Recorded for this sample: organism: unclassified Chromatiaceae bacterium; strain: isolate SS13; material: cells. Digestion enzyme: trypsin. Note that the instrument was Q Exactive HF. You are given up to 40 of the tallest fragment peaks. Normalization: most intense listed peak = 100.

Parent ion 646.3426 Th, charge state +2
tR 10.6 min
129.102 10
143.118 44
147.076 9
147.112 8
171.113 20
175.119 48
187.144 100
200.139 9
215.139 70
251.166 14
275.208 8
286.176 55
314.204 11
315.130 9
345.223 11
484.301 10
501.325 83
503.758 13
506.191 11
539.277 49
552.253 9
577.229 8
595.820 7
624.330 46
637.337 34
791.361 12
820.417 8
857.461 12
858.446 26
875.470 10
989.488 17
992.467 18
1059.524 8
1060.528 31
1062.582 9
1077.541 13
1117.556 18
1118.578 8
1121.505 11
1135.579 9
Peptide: TIAMGTTDGLRR
P(correct): 99%
Runners-up: none
Molecular formula: C52H94N18O18S | Mass error: -0.6 ppm | Explained intensity: 72% | Bonds covered: 6 of 11 | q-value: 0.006 | Residues the ladder does not order: G5-D8, G9-R11
Matched peaks:
129.102 10 "?"
143.118 44 "GL-CO internal"
147.076 9 "?"
147.112 8 "?"
171.113 20 "GL internal"
175.119 48 "y1"
187.144 100 "a2"
200.139 9 "?"
215.139 70 "b2"
251.166 14 "?"
275.208 8 "?"
286.176 55 "b3"
314.204 11 "?"
315.130 9 "?"
345.223 11 "?"
484.301 10 "y4-NH3"
501.325 83 "y4"
503.758 13 "y9^2"
506.191 11 "?"
539.277 49 "y10^2"
552.253 9 "?"
577.229 8 "?"
595.820 7 "y11^2"
624.330 46 "?"
637.337 34 "precursor-H2O^2"
791.361 12 "b8"
820.417 8 "?"
857.461 12 "y8-H2O"
858.446 26 "y8-NH3"
875.470 10 "y8"
989.488 17 "y9-NH3"
992.467 18 "?"
1059.524 8 "?"
1060.528 31 "y10-NH3"
1062.582 9 "?"
1077.541 13 "y10"
1117.556 18 "?"
1118.578 8 "?"
1121.505 11 "?"
1135.579 9 "?"